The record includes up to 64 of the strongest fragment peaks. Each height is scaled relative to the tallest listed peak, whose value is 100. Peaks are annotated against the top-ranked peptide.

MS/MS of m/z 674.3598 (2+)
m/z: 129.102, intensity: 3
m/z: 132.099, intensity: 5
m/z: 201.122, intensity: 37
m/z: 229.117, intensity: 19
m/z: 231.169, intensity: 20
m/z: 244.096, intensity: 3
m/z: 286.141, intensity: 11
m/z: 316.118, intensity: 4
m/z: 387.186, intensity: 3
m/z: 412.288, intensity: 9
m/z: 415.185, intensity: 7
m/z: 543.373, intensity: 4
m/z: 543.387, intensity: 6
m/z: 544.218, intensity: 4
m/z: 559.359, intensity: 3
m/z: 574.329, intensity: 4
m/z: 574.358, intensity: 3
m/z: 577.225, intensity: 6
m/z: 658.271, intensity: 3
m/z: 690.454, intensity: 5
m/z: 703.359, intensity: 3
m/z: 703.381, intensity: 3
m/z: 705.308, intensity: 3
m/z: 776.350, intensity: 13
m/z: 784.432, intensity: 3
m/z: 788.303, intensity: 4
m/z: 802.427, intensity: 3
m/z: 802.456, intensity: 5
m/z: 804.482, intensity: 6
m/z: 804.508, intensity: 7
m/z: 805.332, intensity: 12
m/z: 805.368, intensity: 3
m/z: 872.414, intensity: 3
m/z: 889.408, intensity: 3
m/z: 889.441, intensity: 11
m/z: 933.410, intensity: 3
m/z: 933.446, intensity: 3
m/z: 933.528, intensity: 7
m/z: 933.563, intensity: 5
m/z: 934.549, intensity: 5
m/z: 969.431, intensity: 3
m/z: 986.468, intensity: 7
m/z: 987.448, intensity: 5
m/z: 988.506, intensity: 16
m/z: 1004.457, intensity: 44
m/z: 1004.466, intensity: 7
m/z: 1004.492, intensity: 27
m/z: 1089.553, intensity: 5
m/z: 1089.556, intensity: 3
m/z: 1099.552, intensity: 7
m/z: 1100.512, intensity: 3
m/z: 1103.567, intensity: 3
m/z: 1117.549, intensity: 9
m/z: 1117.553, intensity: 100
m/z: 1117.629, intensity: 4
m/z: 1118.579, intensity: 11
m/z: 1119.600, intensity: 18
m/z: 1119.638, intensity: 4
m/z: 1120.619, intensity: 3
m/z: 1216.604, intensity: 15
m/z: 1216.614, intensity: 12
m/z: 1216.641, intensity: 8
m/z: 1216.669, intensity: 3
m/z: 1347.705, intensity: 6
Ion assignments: {"y1 +L": 132.099, "y2 +V": 231.169, "y5 +KAL": 543.387, "y6 +F": 690.454, "y7 +N": 804.508, "y8 +E": 933.528, "y10 +GE": 1119.600, "b2 +DL": 229.117, "b3 +G": 286.141, "b4 +E": 415.185, "b5 +E": 544.218, "b6 +N": 658.271, "b7 +F": 805.332, "b8 +K": 933.446, "b9 +A": 1004.466, "b10 +L": 1117.553, "b11 +V": 1216.614, "b7-NH3": 788.303, "b9-H2O": 986.468, "b9-NH3": 987.448, "b10-H2O": 1099.552, "b10-NH3": 1100.512, "a2": 201.122, "a4": 387.186, "a10": 1089.556, "parent": 1347.705, "internal-KALV": 412.288}
First choice: DLGEENFKALVL, near certain
Modified residues: none; Elemental formula: C61H98N14O20; Theoretical neutral mass: 1346.7082 Da; Precursor error: -2.3 ppm; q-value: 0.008; Organism: Homo sapiens; Stretches of unproven order: D1-L2

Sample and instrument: Source species: Homo sapiens. The sample: material: citrate plasma; extract: peptides (anion exchange enrichment, C18 SPE); clinical group: SARS-CoV-2 negative control. The peptides were measured without protease digestion. MS/MS acquired on Q Exactive Plus.